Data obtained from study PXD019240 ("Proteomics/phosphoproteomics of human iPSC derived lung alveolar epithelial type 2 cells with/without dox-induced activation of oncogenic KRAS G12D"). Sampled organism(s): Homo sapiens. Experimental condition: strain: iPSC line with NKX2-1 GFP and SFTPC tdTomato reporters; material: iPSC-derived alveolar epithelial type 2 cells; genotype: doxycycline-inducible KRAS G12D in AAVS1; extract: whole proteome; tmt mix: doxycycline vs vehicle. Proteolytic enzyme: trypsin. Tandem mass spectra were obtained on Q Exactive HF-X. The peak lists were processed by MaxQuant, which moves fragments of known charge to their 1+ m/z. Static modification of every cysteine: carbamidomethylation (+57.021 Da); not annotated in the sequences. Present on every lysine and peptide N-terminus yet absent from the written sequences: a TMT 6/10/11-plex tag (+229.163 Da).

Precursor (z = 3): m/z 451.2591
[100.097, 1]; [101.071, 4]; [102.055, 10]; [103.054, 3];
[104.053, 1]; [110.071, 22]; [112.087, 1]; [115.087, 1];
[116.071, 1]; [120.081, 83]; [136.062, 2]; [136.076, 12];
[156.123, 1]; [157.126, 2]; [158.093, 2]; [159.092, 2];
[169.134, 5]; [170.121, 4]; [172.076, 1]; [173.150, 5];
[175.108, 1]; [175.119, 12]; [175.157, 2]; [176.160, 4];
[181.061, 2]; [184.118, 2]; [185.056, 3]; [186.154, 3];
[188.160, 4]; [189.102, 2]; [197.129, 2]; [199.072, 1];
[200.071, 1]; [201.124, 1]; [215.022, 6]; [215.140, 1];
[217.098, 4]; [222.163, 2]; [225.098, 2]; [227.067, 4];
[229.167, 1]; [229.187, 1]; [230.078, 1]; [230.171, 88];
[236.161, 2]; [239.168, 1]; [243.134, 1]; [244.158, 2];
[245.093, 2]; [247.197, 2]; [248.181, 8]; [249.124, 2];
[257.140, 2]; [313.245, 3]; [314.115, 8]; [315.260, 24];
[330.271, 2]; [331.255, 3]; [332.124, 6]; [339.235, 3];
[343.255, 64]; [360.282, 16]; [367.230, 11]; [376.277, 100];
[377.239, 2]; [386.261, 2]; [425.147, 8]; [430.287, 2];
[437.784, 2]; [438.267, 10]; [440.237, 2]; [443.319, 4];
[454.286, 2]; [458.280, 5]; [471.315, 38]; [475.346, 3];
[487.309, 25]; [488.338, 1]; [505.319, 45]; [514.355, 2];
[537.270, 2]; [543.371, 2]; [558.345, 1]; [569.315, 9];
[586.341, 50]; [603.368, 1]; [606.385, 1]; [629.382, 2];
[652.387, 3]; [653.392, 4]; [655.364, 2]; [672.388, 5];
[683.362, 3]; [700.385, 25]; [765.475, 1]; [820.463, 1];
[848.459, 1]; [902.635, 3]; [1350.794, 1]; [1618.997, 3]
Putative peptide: IQDNFEK - very high
PTMs: only the fixed ones
Calculated mass: 1350.7549 Da
Precursor neutral mass: 1350.755 Da
Fragment matches: 101.071 (imm. Q) | 102.055 (imm. E) | 120.081 (imm. F) | 230.078 (int. DN) | 230.171 (whole tag) | 244.158 (y2-18(2+)) | 315.260 (a1) | 343.255 (b1) | 376.277 (y1) | 443.319 (a2) | 454.286 (b2-17) | 471.315 (b2) | 487.309 (y2-18) | 505.319 (y2) | 558.345 (a3) | 569.315 (b3-17) | 586.341 (b3) | 652.387 (y3) | 672.388 (a4) | 683.362 (b4-17) | 700.385 (b4)